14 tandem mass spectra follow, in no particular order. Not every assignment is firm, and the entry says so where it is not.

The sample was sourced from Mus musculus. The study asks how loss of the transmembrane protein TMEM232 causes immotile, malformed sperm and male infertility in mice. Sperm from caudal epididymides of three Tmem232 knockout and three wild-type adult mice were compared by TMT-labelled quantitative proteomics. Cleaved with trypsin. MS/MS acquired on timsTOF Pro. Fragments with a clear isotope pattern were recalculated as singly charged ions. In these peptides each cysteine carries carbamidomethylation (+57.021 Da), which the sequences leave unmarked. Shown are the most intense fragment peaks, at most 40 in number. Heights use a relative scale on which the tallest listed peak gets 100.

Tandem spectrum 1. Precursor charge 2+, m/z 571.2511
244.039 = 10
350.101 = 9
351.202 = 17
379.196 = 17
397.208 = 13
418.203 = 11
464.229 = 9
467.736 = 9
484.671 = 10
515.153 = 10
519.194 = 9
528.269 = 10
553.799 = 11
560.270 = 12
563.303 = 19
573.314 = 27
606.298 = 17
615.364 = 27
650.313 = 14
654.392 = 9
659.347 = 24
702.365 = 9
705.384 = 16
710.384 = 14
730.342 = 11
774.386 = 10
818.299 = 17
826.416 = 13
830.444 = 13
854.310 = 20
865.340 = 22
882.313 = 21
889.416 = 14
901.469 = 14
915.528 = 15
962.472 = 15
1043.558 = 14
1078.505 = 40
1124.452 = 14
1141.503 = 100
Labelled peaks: 1141.503: parent+ | 882.313: b7+ | 854.310: a7+ | 962.472: y8-CH4SO+ | 710.384: y6-CH4SO+ | 889.416: y7+ | 774.386: y6+ | 515.153: b4+
Sequence: DHDM[+15.9949]FGYIK
Confidence in the match: highly likely

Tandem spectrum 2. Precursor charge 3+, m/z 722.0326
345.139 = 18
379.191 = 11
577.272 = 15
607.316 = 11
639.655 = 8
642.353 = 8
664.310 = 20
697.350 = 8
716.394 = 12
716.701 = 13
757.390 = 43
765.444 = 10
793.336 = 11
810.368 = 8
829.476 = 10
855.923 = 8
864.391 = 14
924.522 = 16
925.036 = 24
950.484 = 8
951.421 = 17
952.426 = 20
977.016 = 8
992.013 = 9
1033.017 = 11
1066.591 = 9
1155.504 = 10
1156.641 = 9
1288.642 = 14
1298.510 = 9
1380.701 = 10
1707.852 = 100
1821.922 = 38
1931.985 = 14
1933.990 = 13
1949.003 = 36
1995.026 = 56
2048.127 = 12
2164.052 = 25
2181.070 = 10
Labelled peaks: 664.310: y5+ | 951.421: y8+ | 577.272: y4+ | 864.391: y7+ | 793.336: y6+ | 1155.504: y10+ | 1066.591: b11+
Sequence: LGALHSIVFAGFSAESLCER
Confidence in the match: highly likely

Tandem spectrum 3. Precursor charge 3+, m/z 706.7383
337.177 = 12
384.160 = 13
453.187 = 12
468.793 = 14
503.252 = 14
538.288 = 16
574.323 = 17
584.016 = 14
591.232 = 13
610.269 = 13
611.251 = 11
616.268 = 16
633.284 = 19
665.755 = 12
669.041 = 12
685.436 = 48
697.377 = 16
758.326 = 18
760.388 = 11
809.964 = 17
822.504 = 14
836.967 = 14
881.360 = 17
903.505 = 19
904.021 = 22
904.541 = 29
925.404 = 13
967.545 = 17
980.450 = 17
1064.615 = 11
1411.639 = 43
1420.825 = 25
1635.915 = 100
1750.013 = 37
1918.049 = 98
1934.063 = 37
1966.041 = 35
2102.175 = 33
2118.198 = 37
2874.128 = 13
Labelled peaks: 1635.915: y14+ | 685.436: y6+ | 2118.198: parent+ | 1934.063: y17+ | 1420.825: y12+ | 903.505: y16++ | 809.964: y14-NH3++ | 967.545: y17++ | 822.504: y7+ | 669.041: y18+++ | 1064.615: y9+
Sequence: LAQGISQLDKELHLQVVAR
Confidence in the match: highly likely

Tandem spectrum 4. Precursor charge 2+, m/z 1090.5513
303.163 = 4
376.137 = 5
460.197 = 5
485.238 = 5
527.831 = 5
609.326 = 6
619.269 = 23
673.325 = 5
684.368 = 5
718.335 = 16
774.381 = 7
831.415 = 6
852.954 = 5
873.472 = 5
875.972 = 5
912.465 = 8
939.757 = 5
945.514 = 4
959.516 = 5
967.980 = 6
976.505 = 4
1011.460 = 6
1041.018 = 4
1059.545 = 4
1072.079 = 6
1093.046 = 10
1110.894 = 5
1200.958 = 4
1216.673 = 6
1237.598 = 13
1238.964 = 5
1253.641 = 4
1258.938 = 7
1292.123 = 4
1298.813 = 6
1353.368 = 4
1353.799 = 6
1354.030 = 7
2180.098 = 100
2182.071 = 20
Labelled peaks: 619.269: b5+ | 718.335: b6+ | 774.381: y6+ | 831.415: b7+ | 967.980: y16-NH3++ | 673.325: y5+ | 1041.018: y17++ | 976.505: y16++
Sequence: VEENFVILFSDLTM[+15.9949]HELK
Confidence in the match: highly likely

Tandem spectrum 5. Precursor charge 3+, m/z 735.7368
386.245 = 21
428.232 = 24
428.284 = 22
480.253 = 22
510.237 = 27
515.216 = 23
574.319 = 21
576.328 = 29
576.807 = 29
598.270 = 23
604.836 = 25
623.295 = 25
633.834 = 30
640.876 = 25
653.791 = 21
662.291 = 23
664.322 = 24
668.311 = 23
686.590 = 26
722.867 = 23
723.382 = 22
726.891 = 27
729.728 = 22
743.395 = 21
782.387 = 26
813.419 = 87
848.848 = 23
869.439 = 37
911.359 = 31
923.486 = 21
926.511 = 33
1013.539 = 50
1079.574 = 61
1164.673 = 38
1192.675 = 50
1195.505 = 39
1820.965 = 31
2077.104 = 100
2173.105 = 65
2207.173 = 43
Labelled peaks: 2077.104: y20+ | 813.419: y8+ | 1079.574: b10+ | 1013.539: y10+ | 1192.675: b11+ | 1164.673: a11+ | 926.511: y9+ | 729.728: parent-H2O+++ | 386.245: b4+
Sequence: KSAVADKHELLSLASSNHLGK
Confidence in the match: highly likely

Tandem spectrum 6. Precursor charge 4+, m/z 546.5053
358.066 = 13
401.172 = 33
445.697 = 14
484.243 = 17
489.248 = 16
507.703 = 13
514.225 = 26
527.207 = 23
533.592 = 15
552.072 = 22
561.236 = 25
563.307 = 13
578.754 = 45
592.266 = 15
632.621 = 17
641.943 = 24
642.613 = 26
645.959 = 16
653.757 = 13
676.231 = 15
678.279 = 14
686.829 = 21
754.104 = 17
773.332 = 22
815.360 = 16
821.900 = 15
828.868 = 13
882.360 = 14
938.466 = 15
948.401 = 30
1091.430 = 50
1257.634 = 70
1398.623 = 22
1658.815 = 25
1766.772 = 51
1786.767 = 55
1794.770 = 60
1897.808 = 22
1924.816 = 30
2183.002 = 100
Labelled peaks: 2183.002: parent+ | 1257.634: y10+ | 1794.770: b14+ | 1766.772: a14+ | 561.236: b13+++ | 641.943: b15+++ | 686.829: y11++
Sequence: HLCDERDPEREDELELK
Confidence in the match: highly likely

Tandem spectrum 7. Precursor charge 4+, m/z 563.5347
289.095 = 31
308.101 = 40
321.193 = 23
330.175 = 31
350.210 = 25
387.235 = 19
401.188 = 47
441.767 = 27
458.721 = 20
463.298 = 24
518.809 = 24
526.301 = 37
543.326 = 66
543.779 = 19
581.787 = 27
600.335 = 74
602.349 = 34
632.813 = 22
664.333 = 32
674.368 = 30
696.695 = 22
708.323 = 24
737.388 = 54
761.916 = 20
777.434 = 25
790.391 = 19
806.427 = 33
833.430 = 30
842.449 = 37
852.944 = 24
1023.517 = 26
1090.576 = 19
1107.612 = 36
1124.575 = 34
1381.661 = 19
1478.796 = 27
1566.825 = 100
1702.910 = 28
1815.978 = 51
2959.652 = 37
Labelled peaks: 543.326: y5+ | 1815.978: y18+ | 308.101: b2+ | 526.301: y5-NH3+ | 842.449: y8+ | 1107.612: y11+ | 674.368: y6+ | 1702.910: y17+ | 1478.796: y15+ | 1090.576: y11-NH3+
Sequence: FCQLHSSGARPPAPAMPGLTR
Confidence in the match: highly likely

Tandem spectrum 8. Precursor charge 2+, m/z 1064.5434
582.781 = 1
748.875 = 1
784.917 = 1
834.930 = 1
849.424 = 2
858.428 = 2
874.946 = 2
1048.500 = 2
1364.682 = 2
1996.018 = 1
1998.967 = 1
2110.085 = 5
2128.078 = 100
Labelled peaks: 2128.078: parent+ | 1364.682: b12+ | 874.946: b16-H2O++
Sequence: RDYPLPDVAHVTMLSASQK
Confidence in the match: about even

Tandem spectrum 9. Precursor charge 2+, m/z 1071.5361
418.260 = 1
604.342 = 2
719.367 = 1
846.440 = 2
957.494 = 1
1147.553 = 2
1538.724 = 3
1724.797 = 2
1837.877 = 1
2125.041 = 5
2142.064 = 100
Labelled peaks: 2142.064: parent+ | 1538.724: b13+ | 604.342: y5+ | 1724.797: b14+ | 1147.553: b10+ | 846.440: b8+ | 1837.877: b15+ | 719.367: y6+ | 418.260: y4+
Sequence: RPGVYTATWDYLDWIASK
Confidence in the match: highly likely

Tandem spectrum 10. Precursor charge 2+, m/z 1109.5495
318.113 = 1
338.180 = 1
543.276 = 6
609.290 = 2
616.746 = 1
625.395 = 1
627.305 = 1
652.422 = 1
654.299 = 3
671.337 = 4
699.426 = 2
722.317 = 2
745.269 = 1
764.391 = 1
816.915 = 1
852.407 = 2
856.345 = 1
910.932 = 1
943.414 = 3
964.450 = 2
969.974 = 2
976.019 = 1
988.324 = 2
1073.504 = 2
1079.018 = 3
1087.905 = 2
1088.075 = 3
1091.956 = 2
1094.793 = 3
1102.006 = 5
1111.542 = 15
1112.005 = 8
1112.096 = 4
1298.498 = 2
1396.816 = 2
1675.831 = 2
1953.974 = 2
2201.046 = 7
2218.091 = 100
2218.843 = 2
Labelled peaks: 2218.091: parent+ | 543.276: y5+ | 671.337: y6+ | 654.299: b5+ | 1675.831: b14+
Sequence: HQPYQLNASLFTFQPPDSK
Confidence in the match: about even

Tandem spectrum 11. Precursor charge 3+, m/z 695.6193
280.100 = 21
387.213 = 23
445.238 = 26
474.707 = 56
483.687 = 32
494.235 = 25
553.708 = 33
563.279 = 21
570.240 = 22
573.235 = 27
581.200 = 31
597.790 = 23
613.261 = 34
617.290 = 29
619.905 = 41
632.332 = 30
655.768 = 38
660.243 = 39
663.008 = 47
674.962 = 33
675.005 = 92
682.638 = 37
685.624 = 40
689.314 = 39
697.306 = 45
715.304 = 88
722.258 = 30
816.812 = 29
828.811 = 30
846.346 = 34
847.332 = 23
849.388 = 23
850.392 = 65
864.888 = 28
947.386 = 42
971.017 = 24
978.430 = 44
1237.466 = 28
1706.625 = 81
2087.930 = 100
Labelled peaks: 715.304: b6+ | 1706.625: b15-H2O+ | 978.430: y9+ | 947.386: b8+ | 846.346: b7+ | 632.332: y6+ | 849.388: y8+
Sequence: HEFSVDMTCEGCAEAVSR
Confidence in the match: highly likely

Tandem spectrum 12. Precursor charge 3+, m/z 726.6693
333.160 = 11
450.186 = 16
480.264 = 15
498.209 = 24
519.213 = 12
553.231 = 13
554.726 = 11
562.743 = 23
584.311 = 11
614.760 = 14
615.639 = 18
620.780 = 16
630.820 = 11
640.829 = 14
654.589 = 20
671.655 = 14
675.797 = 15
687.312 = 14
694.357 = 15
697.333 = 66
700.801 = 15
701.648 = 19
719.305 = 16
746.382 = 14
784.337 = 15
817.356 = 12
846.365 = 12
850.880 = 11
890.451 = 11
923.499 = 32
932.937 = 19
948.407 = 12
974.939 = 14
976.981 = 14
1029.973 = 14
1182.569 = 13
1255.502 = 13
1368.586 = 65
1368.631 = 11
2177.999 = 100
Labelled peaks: 2177.999: parent+ | 697.333: y5+ | 1368.586: b11+ | 923.499: y7+ | 498.209: b8++ | 562.743: b9++ | 675.797: b11-H2O++ | 640.829: y10++ | 1255.502: b10+ | 584.311: int(PEMLI)
Sequence: MKEHQEDPEMLIDLMYR
Confidence in the match: highly likely

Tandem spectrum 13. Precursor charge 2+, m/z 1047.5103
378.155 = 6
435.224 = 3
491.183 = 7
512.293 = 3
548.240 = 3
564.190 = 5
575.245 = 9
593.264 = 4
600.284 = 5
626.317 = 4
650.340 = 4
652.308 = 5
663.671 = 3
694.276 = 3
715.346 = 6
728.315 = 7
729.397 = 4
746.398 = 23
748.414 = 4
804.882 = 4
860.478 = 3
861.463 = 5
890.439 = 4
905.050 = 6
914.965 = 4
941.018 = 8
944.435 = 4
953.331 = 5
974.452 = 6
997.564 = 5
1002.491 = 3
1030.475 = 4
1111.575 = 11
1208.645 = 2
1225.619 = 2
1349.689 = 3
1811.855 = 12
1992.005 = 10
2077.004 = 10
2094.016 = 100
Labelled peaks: 2094.016: parent+ | 746.398: y6+ | 1111.575: y9+ | 575.245: b5-H2O+ | 974.452: b16++ | 593.264: b5+ | 512.293: y4+ | 1225.619: y10+
Sequence: TFENTYLNDHLPHDIHK
Confidence in the match: highly likely

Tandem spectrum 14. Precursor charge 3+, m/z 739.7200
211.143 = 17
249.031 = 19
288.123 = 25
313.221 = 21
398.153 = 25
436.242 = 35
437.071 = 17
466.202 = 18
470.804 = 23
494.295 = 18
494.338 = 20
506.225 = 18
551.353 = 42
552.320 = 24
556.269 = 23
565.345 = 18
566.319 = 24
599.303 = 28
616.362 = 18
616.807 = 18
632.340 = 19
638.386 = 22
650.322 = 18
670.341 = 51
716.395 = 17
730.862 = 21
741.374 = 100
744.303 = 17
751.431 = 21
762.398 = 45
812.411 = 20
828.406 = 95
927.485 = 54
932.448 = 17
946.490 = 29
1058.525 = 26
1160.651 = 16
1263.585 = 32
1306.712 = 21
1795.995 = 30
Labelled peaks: 741.374: y7+ | 828.406: y8+ | 927.485: y9+ | 670.341: y6+ | 551.353: b6+ | 436.242: y4+ | 599.303: y5+ | 1058.525: y10+
Sequence: VAGLPLISSTYGMVSAAYTSTK
Confidence in the match: highly likely